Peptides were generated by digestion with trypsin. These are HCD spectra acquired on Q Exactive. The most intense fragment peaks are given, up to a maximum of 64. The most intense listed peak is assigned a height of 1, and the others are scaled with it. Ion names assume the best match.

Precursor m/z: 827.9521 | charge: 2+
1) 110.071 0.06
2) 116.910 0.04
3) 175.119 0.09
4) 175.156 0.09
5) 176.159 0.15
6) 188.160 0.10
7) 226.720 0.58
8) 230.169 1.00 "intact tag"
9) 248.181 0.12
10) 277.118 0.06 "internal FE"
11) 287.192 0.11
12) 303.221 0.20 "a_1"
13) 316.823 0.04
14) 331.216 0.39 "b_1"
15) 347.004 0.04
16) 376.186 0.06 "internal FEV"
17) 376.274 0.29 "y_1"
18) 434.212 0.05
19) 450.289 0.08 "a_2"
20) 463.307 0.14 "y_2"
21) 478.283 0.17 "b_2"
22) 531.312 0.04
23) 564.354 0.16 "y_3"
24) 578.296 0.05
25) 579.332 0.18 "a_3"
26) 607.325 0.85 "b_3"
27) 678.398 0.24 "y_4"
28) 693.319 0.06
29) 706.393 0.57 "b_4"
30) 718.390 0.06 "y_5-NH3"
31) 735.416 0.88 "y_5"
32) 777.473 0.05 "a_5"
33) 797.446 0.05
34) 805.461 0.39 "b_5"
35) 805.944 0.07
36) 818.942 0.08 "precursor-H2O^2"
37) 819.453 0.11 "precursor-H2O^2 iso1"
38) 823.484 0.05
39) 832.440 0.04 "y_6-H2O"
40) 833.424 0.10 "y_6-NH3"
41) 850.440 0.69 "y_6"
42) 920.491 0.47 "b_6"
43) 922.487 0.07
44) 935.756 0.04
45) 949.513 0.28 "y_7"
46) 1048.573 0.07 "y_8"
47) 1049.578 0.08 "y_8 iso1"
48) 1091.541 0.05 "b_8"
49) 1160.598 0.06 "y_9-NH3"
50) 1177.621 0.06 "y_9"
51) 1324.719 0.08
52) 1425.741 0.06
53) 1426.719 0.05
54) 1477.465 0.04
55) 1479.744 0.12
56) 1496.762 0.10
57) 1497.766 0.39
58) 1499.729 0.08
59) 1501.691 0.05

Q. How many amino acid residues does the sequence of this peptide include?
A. 11 amino acid residues.

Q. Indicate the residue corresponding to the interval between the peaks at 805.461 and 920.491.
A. Observed 115.030, residue mass 115.027, matched to asparagine (N) with deamidation.

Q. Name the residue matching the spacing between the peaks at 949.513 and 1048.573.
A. The spacing of 99.060 matches valine (V), whose residue mass is 99.068.

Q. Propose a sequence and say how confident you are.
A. [TMT6plex]-TFEVVN[Deamidated]GNTSK[TMT6plex]
Confidence: 99%

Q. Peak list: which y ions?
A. y1, y2, y3, y4, y5, y6, y7, y8 and y9.

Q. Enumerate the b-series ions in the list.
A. b1, b2, b3, b4, b5, b6 and b8.

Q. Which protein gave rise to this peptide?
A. Translocon-associated protein subunit beta (AXX17_At5g13480, A0A178UED6), residues 77 to 87; it is shared, with other genes numbering 2.

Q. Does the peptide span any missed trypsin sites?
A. No missed cleavages.